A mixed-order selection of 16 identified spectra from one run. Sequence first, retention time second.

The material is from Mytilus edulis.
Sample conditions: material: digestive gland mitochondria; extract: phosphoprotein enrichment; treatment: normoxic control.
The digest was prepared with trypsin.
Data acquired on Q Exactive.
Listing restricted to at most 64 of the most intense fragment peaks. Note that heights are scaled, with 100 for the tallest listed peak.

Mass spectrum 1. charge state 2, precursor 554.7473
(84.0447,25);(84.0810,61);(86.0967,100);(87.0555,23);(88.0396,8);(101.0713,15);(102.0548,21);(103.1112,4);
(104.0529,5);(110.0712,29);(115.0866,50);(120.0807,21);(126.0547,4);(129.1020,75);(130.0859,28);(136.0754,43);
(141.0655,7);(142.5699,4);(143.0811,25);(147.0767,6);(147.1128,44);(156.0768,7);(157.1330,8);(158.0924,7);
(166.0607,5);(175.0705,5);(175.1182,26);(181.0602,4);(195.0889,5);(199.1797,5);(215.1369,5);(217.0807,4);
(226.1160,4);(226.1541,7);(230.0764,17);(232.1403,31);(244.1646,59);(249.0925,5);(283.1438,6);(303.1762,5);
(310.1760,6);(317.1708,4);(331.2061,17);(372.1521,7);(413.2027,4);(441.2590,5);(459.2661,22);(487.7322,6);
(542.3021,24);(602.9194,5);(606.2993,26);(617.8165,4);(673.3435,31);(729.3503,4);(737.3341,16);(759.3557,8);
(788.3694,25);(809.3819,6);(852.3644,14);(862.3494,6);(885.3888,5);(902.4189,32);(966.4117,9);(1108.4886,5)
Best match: AANDMM[Oxidation]QVGR (95%)
What each peak is: [(84.0447, "imm. Q-NH3"), (87.0555, "imm. N"), (88.0396, "imm. D"), (101.0713, "imm. Q"), (104.0529, "imm. M"), (115.0866, "a2"), (143.0811, "b2"), (158.0924, "y1-NH3"), (175.1182, "y1"), (232.1403, "y2"), (331.2061, "y3"), (372.1521, "b4"), (459.2661, "y4"), (542.3021, "y5-CH4SO"), (606.2993, "y5"), (673.3435, "y6-CH4SO"), (737.3341, "y6"), (788.3694, "y7-CH4SO"), (852.3644, "y7"), (966.4117, "y8"), (1108.4886, "p")]
tR = 25.8 min

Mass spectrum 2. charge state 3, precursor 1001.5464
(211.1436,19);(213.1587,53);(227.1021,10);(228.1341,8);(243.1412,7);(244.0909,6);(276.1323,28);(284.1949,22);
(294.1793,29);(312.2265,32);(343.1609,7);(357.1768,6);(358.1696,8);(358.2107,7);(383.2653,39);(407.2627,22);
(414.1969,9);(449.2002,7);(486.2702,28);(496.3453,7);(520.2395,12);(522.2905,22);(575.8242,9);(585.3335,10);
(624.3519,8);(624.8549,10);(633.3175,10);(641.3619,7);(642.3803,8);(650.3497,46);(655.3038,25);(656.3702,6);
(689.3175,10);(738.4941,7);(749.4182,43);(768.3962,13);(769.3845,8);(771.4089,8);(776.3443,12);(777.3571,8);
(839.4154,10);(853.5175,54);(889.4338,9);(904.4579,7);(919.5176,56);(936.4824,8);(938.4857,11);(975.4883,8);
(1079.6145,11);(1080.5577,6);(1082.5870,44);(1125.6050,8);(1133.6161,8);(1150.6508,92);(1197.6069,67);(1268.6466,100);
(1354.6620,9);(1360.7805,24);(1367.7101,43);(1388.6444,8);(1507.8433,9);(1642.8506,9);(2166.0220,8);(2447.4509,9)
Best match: VIVAINKDPEAPIFQVADYGLVQDLFK (99%)
What each peak is: [(211.1436, "int PI"), (213.1587, "b2"), (227.1021, "int PE"), (228.1341, "int IN"), (244.0909, "int QD"), (276.1323, "int FQ"), (284.1949, "int IVA"), (294.1793, "y2"), (312.2265, "b3"), (343.1609, "int VQD"), (357.1768, "int QDL"), (358.1696, "int NKD"), (358.2107, "int PIF"), (383.2653, "b4"), (407.2627, "y3"), (414.1969, "int QVAD"), (449.2002, "int VADY"), (486.2702, "int PIFQ"), (496.3453, "b5"), (522.2905, "y4"), (575.8242, "b11++"), (585.3335, "int PIFQV"), (624.3519, "b12++"), (624.8549, "b12++ isotope"), (633.3175, "y5-NH3"), (650.3497, "y5"), (656.3702, "int PIFQVA"), (738.4941, "b7"), (749.4182, "y6"), (853.5175, "b8"), (919.5176, "y8"), (1079.6145, "b10"), (1082.5870, "y9"), (1133.6161, "b11-NH3"), (1150.6508, "b11"), (1197.6069, "y10"), (1268.6466, "y11"), (1360.7805, "b13"), (1367.7101, "y12"), (1507.8433, "b14"), (1642.8506, "y14")]
tR = 147.0 min

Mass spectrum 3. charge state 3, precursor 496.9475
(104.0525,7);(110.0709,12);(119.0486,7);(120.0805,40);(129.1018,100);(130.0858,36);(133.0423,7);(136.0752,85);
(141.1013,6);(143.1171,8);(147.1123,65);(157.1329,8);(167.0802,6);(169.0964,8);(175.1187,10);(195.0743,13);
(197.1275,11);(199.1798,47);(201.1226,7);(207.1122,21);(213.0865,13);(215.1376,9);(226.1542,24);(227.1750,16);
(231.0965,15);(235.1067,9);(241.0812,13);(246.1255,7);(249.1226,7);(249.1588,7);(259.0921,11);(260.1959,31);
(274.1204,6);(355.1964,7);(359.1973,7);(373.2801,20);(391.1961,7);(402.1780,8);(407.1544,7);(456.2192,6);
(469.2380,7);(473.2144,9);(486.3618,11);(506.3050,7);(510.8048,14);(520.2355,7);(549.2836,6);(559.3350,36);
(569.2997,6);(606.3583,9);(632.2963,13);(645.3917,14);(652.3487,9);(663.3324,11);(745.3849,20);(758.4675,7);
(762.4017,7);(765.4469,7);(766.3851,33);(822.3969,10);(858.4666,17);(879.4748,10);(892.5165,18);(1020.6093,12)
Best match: EELPKENYIILK (99%)
What each peak is: [(129.1018, "y1-H2O"), (130.0858, "y1-NH3"), (136.0752, "imm. Y"), (147.1123, "y1"), (231.0965, "a2"), (241.0812, "b2-H2O"), (259.0921, "b2"), (260.1959, "y2"), (355.1964, "int PKE"), (373.2801, "y3"), (391.1961, "int NYI"), (407.1544, "int ENY"), (469.2380, "int PKEN"), (486.3618, "y4"), (510.8048, "y8++"), (520.2355, "int ENYI"), (559.3350, "y9++"), (745.3849, "int PKENYI"), (822.3969, "b7-H2O"), (892.5165, "y7"), (1020.6093, "y8")]
tR = 77.3 min

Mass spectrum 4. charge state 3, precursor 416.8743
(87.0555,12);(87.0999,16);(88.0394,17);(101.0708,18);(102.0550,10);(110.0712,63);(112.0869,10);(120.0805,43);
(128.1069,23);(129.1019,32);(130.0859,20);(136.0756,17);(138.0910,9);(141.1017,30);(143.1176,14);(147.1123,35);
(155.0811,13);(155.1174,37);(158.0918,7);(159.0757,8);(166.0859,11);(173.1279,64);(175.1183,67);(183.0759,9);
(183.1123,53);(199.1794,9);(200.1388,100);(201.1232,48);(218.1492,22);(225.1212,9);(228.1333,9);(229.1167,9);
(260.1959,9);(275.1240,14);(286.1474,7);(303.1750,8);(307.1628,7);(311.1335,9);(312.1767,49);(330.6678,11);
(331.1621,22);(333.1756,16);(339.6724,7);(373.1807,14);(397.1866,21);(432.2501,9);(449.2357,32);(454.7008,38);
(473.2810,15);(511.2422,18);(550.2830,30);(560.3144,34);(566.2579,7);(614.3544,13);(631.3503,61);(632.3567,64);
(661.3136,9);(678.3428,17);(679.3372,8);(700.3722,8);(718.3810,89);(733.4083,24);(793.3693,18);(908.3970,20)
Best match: NILDDQTHHR (99%)
What each peak is: [(87.0555, "a1"), (88.0394, "imm. D"), (101.0708, "imm. Q"), (110.0712, "imm. H"), (112.0869, "imm. R-NH3"), (158.0918, "y1-NH3"), (175.1183, "y1"), (200.1388, "a2"), (225.1212, "y3++"), (228.1333, "b2"), (312.1767, "y2"), (330.6678, "y5-H2O++"), (331.1621, "y5-NH3++"), (339.6724, "y5++"), (397.1866, "y6++"), (449.2357, "y3"), (454.7008, "y7++"), (511.2422, "y8++"), (550.2830, "y4"), (661.3136, "y5-NH3"), (678.3428, "y5"), (793.3693, "y6"), (908.3970, "y7")]
tR = 32.2 min

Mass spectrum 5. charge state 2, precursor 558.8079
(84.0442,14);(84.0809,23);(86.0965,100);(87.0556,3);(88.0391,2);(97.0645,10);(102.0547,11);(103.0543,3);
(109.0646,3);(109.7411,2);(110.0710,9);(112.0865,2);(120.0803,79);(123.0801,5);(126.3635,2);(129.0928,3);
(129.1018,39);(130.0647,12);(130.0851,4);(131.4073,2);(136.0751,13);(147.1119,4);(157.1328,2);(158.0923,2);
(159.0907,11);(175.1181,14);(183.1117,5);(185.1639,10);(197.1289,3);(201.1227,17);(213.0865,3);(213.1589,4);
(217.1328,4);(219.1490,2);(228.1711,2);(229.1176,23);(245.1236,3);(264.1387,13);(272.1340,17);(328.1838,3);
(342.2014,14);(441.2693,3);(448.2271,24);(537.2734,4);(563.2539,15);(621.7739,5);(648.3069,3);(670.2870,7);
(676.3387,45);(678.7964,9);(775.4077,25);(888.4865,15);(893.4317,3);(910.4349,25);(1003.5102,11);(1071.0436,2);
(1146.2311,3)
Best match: LDLVLDWSR (99%)
What each peak is: [(86.0965, "imm. L/I"), (88.0391, "imm. D"), (112.0865, "imm. R-NH3"), (158.0923, "y1-NH3"), (159.0907, "imm. W"), (175.1181, "y1"), (185.1639, "int LV-CO"), (201.1227, "a2"), (213.1589, "int LV"), (229.1176, "b2"), (245.1236, "y2-NH3"), (328.1838, "int DLV"), (342.2014, "b3"), (441.2693, "b4"), (448.2271, "y3"), (563.2539, "y4"), (676.3387, "y5"), (775.4077, "y6"), (888.4865, "y7"), (1003.5102, "y8")]
tR = 121.4 min

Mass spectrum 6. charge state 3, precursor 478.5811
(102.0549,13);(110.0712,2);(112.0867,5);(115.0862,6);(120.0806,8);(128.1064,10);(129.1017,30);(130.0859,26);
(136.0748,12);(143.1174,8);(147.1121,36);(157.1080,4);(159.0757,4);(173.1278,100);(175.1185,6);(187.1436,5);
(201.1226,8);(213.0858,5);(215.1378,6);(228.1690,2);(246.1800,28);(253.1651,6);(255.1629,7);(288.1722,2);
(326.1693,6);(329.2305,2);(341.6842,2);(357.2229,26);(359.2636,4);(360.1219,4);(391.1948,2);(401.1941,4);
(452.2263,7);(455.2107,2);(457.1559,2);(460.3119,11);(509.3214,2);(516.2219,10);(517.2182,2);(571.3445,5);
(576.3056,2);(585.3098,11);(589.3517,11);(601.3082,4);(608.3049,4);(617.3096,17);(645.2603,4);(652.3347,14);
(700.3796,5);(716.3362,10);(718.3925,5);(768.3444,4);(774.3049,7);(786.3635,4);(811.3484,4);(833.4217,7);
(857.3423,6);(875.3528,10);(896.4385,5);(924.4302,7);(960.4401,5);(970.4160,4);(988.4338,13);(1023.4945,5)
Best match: SIRPM[Oxidation]DEETIVK (99%)
What each peak is: [(102.0549, "imm. E"), (112.0867, "imm. R-NH3"), (129.1017, "y1-H2O"), (130.0859, "y1-NH3"), (147.1121, "y1"), (173.1278, "a2"), (187.1436, "int TI-CO"), (201.1226, "b2"), (215.1378, "int TI"), (228.1690, "y2-H2O"), (246.1800, "y2"), (329.2305, "a3"), (357.2229, "b3"), (359.2636, "y3"), (360.1219, "int PM[Oxidation]D"), (401.1941, "int RPM[Oxidation]"), (460.3119, "y4"), (516.2219, "int RPM[Oxidation]D"), (571.3445, "y5-H2O"), (585.3098, "y10-CH4SO++"), (589.3517, "y5"), (601.3082, "b5"), (608.3049, "y10-H2O++"), (617.3096, "y10++"), (652.3347, "b6-CH4SO"), (700.3796, "y6-H2O"), (716.3362, "b6"), (718.3925, "y6"), (833.4217, "y7")]
tR = 42.5 min

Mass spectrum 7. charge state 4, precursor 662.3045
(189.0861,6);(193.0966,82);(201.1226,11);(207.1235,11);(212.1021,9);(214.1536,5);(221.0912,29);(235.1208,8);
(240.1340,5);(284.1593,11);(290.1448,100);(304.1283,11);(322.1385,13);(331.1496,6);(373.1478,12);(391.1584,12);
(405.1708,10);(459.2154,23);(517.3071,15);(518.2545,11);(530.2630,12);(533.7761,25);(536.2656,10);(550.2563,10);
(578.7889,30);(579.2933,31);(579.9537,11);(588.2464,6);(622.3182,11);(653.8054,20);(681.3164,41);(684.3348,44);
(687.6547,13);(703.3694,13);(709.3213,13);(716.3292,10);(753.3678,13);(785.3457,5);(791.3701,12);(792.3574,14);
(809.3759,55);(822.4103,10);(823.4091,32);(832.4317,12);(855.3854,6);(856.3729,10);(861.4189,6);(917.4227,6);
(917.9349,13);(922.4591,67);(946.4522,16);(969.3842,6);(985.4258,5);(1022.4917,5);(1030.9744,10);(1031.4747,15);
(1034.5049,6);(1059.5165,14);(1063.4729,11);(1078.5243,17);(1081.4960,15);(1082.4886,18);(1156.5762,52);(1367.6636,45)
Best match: GYTSLGSM[Oxidation]NNTHPNPHLQYIDDR (99%)
What each peak is: [(189.0861, "int TS"), (193.0966, "a2"), (201.1226, "int SL"), (212.1021, "int PN"), (221.0912, "b2"), (290.1448, "y2"), (304.1283, "b3-H2O"), (322.1385, "b3"), (391.1584, "b4-H2O"), (405.1708, "y3"), (518.2545, "y4"), (530.2630, "y8++"), (578.7889, "y9++"), (579.2933, "y9++ isotope"), (681.3164, "y5"), (684.3348, "y11++"), (785.3457, "b15-H2O++"), (791.3701, "y6-H2O"), (809.3759, "y6"), (917.4227, "y15++"), (922.4591, "y7"), (1059.5165, "y8"), (1156.5762, "y9"), (1367.6636, "y11")]
tR = 63.1 min

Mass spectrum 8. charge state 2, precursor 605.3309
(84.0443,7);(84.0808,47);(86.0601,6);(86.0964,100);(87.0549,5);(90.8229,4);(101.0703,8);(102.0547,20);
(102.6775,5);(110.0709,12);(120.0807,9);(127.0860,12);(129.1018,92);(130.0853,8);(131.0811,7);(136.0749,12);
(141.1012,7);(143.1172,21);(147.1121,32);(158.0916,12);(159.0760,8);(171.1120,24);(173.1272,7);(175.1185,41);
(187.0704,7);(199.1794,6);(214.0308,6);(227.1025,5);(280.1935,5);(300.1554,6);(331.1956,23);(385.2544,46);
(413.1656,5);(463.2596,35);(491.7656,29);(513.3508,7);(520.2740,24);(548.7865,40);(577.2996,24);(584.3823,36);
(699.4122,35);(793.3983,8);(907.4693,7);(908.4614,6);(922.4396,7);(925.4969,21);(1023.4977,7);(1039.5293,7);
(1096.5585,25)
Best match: LGGGPEDAKPIR (99%)
What each peak is: [(84.0443, "imm. E-H2O"), (84.0808, "imm. K-NH3"), (86.0964, "imm. L/I"), (102.0547, "imm. E"), (143.1172, "a2"), (158.0916, "y1-NH3"), (159.0760, "int DA-CO"), (171.1120, "b2"), (175.1185, "y1"), (187.0704, "int DA"), (227.1025, "int PE"), (385.2544, "y3"), (413.1656, "int PEDA"), (463.2596, "y8++"), (491.7656, "y9++"), (513.3508, "y4"), (520.2740, "y10++"), (548.7865, "y11++"), (584.3823, "y5"), (699.4122, "y6"), (908.4614, "y8-NH3"), (922.4396, "b10"), (925.4969, "y8"), (1039.5293, "y10"), (1096.5585, "y11")]
tR = 31.7 min

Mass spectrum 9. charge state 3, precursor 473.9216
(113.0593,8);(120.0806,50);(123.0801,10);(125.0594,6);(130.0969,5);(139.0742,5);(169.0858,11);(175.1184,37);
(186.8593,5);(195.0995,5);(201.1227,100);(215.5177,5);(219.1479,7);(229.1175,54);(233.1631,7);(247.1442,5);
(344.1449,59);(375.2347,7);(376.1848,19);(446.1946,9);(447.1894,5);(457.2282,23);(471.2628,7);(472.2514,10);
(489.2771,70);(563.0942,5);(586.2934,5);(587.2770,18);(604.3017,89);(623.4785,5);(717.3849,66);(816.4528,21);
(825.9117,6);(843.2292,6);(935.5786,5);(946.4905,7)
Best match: DLDLFVLDNSIR (99%)
What each peak is: [(120.0806, "imm. F"), (175.1184, "y1"), (201.1227, "a2"), (219.1479, "int FV-CO"), (229.1175, "b2"), (247.1442, "int FV"), (344.1449, "b3"), (375.2347, "y3"), (376.1848, "int DLF"), (457.2282, "b4"), (471.2628, "y4-H2O"), (472.2514, "y4-NH3"), (489.2771, "y4"), (587.2770, "y5-NH3"), (604.3017, "b5"), (717.3849, "y6"), (816.4528, "b7"), (946.4905, "y8-NH3")]
tR = 144.9 min

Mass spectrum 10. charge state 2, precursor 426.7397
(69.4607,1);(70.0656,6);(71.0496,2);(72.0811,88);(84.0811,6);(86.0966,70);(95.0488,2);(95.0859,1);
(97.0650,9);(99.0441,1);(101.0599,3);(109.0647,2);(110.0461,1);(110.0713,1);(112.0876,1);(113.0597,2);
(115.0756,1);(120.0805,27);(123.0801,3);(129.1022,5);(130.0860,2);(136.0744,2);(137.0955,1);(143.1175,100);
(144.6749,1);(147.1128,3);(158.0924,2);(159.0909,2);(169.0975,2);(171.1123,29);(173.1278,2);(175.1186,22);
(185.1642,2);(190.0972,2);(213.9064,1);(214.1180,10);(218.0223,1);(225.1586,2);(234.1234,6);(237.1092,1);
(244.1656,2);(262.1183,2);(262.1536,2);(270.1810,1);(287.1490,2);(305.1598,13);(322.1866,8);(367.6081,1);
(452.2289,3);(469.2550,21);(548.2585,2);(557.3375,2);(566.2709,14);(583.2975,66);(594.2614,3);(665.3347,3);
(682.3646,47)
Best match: GLVNFFR (99%)
What each peak is: [(72.0811, "imm. V"), (86.0966, "imm. L/I"), (112.0876, "imm. R-NH3"), (120.0805, "imm. F"), (143.1175, "a2"), (158.0924, "y1-NH3"), (171.1123, "b2"), (175.1186, "y1"), (214.1180, "int VN"), (234.1234, "int NF-CO"), (262.1183, "int NF"), (270.1810, "b3"), (305.1598, "y2-NH3"), (322.1866, "y2"), (452.2289, "y3-NH3"), (469.2550, "y3"), (566.2709, "y4-NH3"), (583.2975, "y4"), (665.3347, "y5-NH3"), (682.3646, "y5")]
tR = 91.5 min

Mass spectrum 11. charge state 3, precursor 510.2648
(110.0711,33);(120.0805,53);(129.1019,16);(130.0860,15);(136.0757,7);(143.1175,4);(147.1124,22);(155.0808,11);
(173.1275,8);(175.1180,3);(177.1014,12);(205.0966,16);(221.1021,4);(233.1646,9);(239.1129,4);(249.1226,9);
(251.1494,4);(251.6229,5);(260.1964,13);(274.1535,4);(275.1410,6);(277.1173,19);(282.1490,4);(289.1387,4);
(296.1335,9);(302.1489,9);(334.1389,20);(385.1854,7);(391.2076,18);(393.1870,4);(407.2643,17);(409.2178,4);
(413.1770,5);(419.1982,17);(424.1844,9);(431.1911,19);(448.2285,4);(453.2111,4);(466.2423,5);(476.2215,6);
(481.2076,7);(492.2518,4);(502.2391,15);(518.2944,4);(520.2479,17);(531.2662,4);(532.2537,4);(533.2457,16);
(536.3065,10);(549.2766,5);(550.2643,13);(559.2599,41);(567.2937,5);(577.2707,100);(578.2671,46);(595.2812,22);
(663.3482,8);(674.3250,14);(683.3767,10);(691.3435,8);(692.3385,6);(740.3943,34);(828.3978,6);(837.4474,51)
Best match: EGLHTGPPGFEFIK (99%)
What each peak is: [(110.0711, "imm. H"), (120.0805, "imm. F"), (129.1019, "y1-H2O"), (130.0860, "y1-NH3"), (147.1124, "y1"), (155.0808, "int GP"), (177.1014, "int GF-CO"), (205.0966, "int GF"), (221.1021, "int HT-H2O"), (239.1129, "int HT"), (249.1226, "int FE-CO"), (251.1494, "int LH"), (260.1964, "y2"), (277.1173, "int FE"), (289.1387, "b6-H2O++"), (296.1335, "int HTG"), (302.1489, "int PGF"), (334.1389, "int GFE"), (393.1870, "int HTGP"), (407.2643, "y3"), (409.2178, "int GLHT"), (419.1982, "b4-H2O"), (424.1844, "int FEF"), (431.1911, "int PGFE"), (481.2076, "int GFEF"), (518.2944, "y4-H2O"), (520.2479, "b5-H2O"), (536.3065, "y4"), (577.2707, "b6-H2O"), (595.2812, "b6"), (663.3482, "y12-NH3++"), (674.3250, "b7-H2O"), (683.3767, "y5"), (691.3435, "int PGFEFI"), (692.3385, "b7"), (740.3943, "y6"), (828.3978, "b9-H2O"), (837.4474, "y7")]
tR = 86.9 min

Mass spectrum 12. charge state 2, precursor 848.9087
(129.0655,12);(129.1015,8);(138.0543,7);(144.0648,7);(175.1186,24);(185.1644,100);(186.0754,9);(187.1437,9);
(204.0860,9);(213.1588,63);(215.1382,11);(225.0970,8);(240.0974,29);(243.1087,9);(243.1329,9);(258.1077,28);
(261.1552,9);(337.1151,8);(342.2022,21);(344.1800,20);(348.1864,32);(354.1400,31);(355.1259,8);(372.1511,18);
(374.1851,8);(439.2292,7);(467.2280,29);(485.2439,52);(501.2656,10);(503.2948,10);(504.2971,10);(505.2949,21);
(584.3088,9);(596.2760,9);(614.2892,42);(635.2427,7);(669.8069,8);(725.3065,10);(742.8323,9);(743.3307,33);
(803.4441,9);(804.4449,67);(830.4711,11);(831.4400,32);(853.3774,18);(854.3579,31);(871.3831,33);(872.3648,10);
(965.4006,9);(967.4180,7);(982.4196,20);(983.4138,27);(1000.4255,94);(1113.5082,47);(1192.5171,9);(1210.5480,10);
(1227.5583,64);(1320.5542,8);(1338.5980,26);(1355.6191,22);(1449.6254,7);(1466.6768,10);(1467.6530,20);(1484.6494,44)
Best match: VIEQNIEQEEHSNK (99%)
What each peak is: [(129.1015, "y1-H2O"), (185.1644, "a2"), (213.1588, "b2"), (215.1382, "int IE-CO"), (225.0970, "int HS"), (240.0974, "int EQ-H2O"), (243.1087, "int QN"), (243.1329, "int IE"), (258.1077, "int EQ"), (261.1552, "y2"), (342.2022, "b3"), (348.1864, "y3"), (354.1400, "int EHS"), (372.1511, "int EQN"), (467.2280, "y4-H2O"), (485.2439, "y4"), (584.3088, "b5"), (596.2760, "y5-H2O"), (614.2892, "y5"), (669.8069, "y11-NH3++"), (742.8323, "y12++"), (743.3307, "y6"), (853.3774, "y7-H2O"), (854.3579, "y7-NH3"), (871.3831, "y7"), (982.4196, "y8-H2O"), (983.4138, "y8-NH3"), (1000.4255, "y8"), (1113.5082, "y9"), (1210.5480, "y10-NH3"), (1227.5583, "y10"), (1338.5980, "y11-NH3"), (1355.6191, "y11"), (1467.6530, "y12-NH3"), (1484.6494, "y12")]
tR = 35.3 min

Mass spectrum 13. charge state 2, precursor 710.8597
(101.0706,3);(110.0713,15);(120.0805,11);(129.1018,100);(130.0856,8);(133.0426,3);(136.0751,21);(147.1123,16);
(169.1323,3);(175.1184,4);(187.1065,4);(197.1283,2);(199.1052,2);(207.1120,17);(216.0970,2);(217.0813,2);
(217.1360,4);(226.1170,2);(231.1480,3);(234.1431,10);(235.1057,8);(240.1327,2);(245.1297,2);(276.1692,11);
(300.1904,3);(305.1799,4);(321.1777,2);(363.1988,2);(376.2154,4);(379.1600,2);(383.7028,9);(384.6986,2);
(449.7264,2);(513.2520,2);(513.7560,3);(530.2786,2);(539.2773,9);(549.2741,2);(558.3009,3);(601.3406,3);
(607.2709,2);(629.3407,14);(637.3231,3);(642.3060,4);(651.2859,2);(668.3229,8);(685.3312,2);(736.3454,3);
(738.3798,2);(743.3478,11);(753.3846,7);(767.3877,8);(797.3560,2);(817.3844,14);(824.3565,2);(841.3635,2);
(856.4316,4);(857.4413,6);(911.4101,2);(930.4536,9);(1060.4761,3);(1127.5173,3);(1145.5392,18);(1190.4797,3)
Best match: FKSQYVEYAASK (99%)
What each peak is: [(101.0706, "imm. Q"), (120.0805, "imm. F"), (129.1018, "y1-H2O"), (130.0856, "y1-NH3"), (136.0751, "imm. Y"), (147.1123, "y1"), (234.1431, "y2"), (276.1692, "b2"), (305.1799, "y3"), (363.1988, "b3"), (376.2154, "y4"), (379.1600, "int SQY"), (539.2773, "y5"), (637.3231, "y11++"), (651.2859, "y6-NH3"), (668.3229, "y6"), (753.3846, "b6"), (767.3877, "y7"), (930.4536, "y8"), (1127.5173, "y10-H2O"), (1145.5392, "y10")]
tR = 46.0 min

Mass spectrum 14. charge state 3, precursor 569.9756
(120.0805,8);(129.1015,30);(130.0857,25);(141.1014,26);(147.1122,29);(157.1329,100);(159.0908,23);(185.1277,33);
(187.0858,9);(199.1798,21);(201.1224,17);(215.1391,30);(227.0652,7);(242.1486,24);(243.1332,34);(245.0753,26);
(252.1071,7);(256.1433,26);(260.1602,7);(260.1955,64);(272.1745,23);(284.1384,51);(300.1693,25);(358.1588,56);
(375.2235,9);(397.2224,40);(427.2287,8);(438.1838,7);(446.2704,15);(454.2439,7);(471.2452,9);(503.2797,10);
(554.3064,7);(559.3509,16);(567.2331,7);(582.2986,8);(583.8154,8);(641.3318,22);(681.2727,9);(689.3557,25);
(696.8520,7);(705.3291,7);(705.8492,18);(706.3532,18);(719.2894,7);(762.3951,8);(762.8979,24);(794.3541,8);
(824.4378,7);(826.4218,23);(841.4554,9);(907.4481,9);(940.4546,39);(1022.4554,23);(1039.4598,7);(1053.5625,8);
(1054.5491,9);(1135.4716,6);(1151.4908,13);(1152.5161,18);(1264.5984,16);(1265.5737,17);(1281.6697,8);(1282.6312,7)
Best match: ALIEDLLNHWQDLK (99%)
What each peak is: [(129.1015, "y1-H2O"), (130.0857, "y1-NH3"), (147.1122, "y1"), (157.1329, "a2"), (159.0908, "imm. W"), (185.1277, "b2"), (260.1955, "y2"), (358.1588, "int IED"), (375.2235, "y3"), (438.1838, "int NHW"), (471.2452, "int LIED"), (503.2797, "y4"), (567.2331, "int HWQD"), (583.8154, "y9++"), (641.3318, "y10++"), (689.3557, "y5"), (696.8520, "y11-H2O++"), (705.8492, "y11++"), (706.3532, "y11++ isotope"), (762.3951, "y12++"), (826.4218, "y6"), (940.4546, "y7"), (1053.5625, "y8"), (1281.6697, "y10")]
tR = 146.2 min

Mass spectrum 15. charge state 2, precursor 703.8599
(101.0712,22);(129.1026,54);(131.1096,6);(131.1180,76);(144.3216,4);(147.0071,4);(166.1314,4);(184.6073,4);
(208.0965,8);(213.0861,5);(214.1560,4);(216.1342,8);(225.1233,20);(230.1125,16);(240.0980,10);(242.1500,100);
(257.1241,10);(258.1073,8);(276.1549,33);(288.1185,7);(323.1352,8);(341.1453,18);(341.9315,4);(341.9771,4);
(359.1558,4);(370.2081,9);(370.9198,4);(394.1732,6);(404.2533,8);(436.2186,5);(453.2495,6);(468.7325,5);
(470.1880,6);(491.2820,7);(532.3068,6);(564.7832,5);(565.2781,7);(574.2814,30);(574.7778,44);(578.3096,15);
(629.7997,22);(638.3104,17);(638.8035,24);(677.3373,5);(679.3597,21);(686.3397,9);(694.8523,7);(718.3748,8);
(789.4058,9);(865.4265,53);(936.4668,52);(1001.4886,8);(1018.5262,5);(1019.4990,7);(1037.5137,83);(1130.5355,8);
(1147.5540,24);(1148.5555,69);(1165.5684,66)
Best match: LQQTAGETSSKKE (99%)
What each peak is: [(101.0712, "imm. Q"), (214.1560, "a2"), (216.1342, "int SK"), (225.1233, "b2-NH3"), (230.1125, "int QT"), (240.0980, "int AGE-H2O"), (242.1500, "b2"), (257.1241, "int QQ"), (258.1073, "int AGE"), (276.1549, "y2"), (288.1185, "int GET"), (359.1558, "int TAGE"), (370.2081, "b3"), (404.2533, "y3"), (453.2495, "b4-H2O"), (468.7325, "y9++"), (491.2820, "y4"), (574.2814, "y11-H2O++"), (574.7778, "y11-NH3++"), (578.3096, "y5"), (638.3104, "y12-H2O++"), (638.8035, "y12-NH3++"), (679.3597, "y6"), (694.8523, "p-H2O++"), (865.4265, "y8"), (936.4668, "y9"), (1019.4990, "y10-H2O"), (1037.5137, "y10"), (1147.5540, "y11-H2O"), (1148.5555, "y11-NH3"), (1165.5684, "y11")]
tR = 7.8 min

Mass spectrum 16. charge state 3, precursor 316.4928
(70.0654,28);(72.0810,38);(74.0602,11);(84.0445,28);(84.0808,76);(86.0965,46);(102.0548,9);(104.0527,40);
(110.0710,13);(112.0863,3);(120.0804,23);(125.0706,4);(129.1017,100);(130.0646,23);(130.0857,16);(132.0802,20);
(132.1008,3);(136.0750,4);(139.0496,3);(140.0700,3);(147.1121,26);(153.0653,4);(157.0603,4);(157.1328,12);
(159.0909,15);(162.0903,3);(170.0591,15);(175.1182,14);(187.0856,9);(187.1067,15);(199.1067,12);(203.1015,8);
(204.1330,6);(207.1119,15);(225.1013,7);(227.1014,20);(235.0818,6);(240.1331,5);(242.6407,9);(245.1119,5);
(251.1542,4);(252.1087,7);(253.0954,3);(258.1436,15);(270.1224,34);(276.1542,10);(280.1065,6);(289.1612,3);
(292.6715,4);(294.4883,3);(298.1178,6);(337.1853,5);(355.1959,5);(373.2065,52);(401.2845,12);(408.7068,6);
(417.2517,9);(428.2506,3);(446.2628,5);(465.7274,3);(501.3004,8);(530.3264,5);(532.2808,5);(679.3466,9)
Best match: EWMKPEK (95%)
What each peak is: [(70.0654, "imm. P"), (74.0602, "y1++"), (84.0445, "imm. E-H2O"), (84.0808, "imm. K-NH3"), (102.0548, "a1"), (104.0527, "imm. M"), (129.1017, "y1-H2O"), (130.0857, "y1-NH3"), (147.1121, "y1"), (159.0909, "imm. W"), (187.1067, "y3++"), (242.6407, "y4-NH3++"), (251.1542, "y4++"), (258.1436, "y2-H2O"), (276.1542, "y2"), (298.1178, "b2-H2O"), (355.1959, "y3-H2O"), (373.2065, "y3"), (501.3004, "y4")]
tR = 27.2 min